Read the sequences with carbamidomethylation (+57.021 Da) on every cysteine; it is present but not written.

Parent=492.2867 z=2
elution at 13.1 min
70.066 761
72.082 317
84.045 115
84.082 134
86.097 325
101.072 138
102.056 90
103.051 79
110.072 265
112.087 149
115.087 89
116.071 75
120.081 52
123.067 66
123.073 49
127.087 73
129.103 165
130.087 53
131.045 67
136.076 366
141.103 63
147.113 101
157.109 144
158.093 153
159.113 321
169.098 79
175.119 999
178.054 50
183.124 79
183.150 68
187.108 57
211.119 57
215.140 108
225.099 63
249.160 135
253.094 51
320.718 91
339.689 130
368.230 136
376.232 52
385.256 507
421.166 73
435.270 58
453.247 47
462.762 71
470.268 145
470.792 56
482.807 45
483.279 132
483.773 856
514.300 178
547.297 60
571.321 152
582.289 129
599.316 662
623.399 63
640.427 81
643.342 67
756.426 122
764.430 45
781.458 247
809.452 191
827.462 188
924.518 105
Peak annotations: y1 = 175.119, precursor-NH3^2 = 483.773, imm. P = 70.066, b5 = 599.316, y3 = 385.256, imm. L/I = 86.097, a7 = 781.458, b7 = 809.452, y7 = 827.462, y4 = 514.300, y1-NH3 = 158.093, a5 = 571.321, imm. R-NH3 = 112.087, b4 = 470.268, y1-H2O = 157.109, y3-NH3 = 368.230, precursor-H2O^2 = 483.279, b5-NH3 = 582.289, y6 = 756.426, imm. E-H2O = 84.045, imm. E = 102.056, y5 = 643.342, b2-NH3 = 211.119, b4-NH3 = 453.247
Rank 1: RALEEPIR - near certain, 99%
PTMs: none
Elemental formula: C42H74N14O13
Calculated mass: 982.5560 Da
Mass error: +2.9 ppm
Bond coverage: 6 of 7
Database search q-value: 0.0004
From protein: Chaperonin GroEL (groEL, A0A0S4KTZ1)
Order not fixed by the main ion series: P6-I7

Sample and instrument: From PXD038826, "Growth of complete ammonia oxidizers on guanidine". Source organism: Candidatus Nitrospira inopinata. Digestion of the proteins employed trypsin. Mass spectrometer: Q Exactive HF. Fragmentation method: HCD.